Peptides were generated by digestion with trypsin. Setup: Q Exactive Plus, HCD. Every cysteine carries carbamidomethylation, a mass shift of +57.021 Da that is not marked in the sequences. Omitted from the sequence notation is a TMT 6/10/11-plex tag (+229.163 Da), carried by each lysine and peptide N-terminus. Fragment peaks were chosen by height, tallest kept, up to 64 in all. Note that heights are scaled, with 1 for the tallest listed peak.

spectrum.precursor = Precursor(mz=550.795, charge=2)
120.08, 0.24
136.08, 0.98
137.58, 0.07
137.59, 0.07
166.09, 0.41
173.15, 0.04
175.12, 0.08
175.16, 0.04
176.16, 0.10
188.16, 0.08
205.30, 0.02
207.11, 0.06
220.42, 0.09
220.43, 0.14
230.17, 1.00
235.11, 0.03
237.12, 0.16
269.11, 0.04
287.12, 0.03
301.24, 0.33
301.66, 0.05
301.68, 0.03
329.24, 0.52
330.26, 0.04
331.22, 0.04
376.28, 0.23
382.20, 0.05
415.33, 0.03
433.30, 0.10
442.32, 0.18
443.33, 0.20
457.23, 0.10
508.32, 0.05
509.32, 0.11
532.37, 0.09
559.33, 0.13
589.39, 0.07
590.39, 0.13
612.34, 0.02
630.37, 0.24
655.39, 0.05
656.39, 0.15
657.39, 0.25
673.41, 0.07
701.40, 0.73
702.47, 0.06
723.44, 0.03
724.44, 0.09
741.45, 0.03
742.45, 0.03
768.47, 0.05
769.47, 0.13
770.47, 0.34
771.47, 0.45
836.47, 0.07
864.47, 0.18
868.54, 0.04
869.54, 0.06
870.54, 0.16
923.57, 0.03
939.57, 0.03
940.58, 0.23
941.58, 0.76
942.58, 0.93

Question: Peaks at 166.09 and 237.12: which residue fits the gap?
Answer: A gap of 71.03 fits alanine (A), residue mass 71.04.

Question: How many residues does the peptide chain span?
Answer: Residue count: 8.

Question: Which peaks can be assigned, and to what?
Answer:
ion	m/z
y1	166.09
y2	237.12
b1	331.22
b3	559.33
b4	630.37
b5	701.40
b6	864.47
a5	673.41
a6	836.47
immonium F	120.08
immonium Y	136.08
tag ion	230.17

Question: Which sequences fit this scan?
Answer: TLDAAYAF
Certainty: high
Other possibilities: none

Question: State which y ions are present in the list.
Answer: y1 and y2.